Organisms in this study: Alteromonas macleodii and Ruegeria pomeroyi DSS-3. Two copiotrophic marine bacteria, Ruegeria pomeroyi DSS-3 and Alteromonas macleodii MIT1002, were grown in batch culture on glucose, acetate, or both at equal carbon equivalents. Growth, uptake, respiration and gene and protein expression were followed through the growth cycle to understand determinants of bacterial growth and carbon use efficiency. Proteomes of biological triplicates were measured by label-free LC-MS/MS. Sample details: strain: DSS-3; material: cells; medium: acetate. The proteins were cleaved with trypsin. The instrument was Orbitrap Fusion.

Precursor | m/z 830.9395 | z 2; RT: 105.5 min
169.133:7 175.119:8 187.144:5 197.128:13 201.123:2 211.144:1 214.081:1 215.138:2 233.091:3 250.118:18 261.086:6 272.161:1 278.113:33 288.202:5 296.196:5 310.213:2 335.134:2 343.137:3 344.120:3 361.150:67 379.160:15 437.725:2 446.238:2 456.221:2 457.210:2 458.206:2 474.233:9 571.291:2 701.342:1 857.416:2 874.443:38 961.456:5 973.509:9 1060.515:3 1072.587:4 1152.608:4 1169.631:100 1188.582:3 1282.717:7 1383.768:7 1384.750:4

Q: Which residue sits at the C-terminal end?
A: Arginine, i.e. R.

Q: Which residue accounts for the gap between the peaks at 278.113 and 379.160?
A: With a residue mass of 101.048, threonine (T) matches the gap of 101.047.

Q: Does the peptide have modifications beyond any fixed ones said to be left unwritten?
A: No, there is none to report.

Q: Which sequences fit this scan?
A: NYTLPVVPMTQIER, 0.98

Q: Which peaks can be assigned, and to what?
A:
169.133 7 internal PV-28
175.119 8 y1
187.144 5 internal TL-28
197.128 13 internal PV
201.123 2 none
211.144 1 internal LP
214.081 1 none
215.138 2 internal TL
233.091 3 none
250.118 18 a2
261.086 6 b2-17
272.161 1 none
278.113 33 b2
288.202 5 none
296.196 5 internal PVV
310.213 2 internal LPV
335.134 2 none
343.137 3 none
344.120 3 none
361.150 67 b3-18
379.160 15 b3
437.725 2 y7^2+
446.238 2 none
456.221 2 none
457.210 2 none
458.206 2 internal PMTQ
474.233 9 b4-18
571.291 2 b5-18
701.342 1 none
857.416 2 y7-17
874.443 38 y7
961.456 5 none
973.509 9 y8
1060.515 3 none
1072.587 4 y9
1152.608 4 y10-17
1169.631 100 y10
1188.582 3 none
1282.717 7 y11
1383.768 7 y12
1384.750 4 none